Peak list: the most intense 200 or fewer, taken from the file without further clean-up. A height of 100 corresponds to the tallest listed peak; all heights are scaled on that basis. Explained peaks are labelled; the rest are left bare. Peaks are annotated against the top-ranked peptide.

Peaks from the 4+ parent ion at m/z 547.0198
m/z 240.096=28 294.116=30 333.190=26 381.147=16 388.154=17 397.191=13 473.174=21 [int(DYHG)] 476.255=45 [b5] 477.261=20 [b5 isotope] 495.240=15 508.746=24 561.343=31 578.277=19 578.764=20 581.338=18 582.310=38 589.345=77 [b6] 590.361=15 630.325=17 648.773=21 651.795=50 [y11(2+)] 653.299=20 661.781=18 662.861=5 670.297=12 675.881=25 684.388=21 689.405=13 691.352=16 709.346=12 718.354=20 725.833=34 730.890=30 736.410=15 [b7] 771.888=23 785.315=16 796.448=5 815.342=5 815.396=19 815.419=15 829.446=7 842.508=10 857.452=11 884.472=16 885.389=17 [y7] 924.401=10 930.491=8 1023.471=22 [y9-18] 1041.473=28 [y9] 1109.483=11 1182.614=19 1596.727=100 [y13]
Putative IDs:
1. HGIPAIFFFNGVHEDYHGK - 0.90
Calculated monoisotopic mass: 2184.0541 Da
Intensity explained: 35%
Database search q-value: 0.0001
Protein: Peptidase family M28 (SAMN05444388_102191, A0A1M5IP66)
Organism: Flavobacterium johnsoniae
Measured neutral mass: 2184.050 Da

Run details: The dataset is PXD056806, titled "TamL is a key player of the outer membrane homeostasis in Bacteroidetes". The sample originates from Flavobacterium johnsoniae. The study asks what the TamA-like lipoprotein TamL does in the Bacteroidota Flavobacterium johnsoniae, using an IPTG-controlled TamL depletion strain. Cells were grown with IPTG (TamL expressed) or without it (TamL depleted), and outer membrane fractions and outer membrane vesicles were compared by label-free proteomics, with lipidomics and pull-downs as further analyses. Sample conditions: medium: CYE medium. The protease used was trypsin. Measured on timsTOF Pro.